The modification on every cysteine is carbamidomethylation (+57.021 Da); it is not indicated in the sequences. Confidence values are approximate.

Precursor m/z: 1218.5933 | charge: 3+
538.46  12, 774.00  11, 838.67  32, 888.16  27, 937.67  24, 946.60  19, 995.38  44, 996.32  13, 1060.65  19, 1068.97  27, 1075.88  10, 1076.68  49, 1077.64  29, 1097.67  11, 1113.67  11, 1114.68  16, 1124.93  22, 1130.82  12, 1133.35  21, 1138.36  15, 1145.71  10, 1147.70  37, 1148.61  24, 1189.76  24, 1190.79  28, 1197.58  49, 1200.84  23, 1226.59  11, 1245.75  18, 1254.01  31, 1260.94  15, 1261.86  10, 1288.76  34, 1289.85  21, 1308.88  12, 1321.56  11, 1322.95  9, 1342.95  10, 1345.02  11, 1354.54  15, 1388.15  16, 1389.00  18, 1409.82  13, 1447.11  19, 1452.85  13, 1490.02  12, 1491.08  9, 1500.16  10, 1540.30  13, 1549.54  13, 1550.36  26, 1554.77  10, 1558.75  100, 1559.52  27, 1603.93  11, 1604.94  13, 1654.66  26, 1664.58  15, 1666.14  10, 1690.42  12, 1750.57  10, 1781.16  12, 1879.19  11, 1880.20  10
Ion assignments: 538.46 (b5); 838.67 (b15^2+); 946.60 (y8); 995.38 (b18^2+); 1060.65 (y9); 1068.97 (b19^2+); 1147.70 (y10); 1148.61 (y10 iso1); 1197.58 (b21^2+); 1254.01 (b22^2+); 1260.94 (y11); 1261.86 (y11 iso1); 1288.76 (b23-18^2+); 1389.00 (y12); 1447.11 (b26^2+); 1452.85 (y25^2+); 1540.30 (b27^2+); 1558.75 (y27^2+); 1604.94 (b28^2+); 1654.66 (b29^2+ or y29-17^2+); 1879.19 (y16); 1880.20 (y16 iso1)
Candidates, best first: {"SIEAHPN(deam)ATVQFNHEVVDFEQLSNGQWEVTVK": "55%", "SIEAHPNATVQFN(deam)HEVVDFEQLSNGQWEVTVK": "15%", "SIEAHPNATVQ(deam)FNHEVVDFEQLSNGQWEVTVK": "5%", "none of these": "25%"}
Too few site-determining ions to place the modification firmly.

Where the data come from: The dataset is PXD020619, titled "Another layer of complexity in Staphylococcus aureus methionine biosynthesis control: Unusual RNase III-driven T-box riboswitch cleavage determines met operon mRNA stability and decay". Organism of origin: Staphylococcus aureus subsp. aureus str. Newman. Protein digestion was performed with trypsin. MS2 fragmentation method: CID. Fragments were measured at unit resolution, so match them within 0.5 m/z.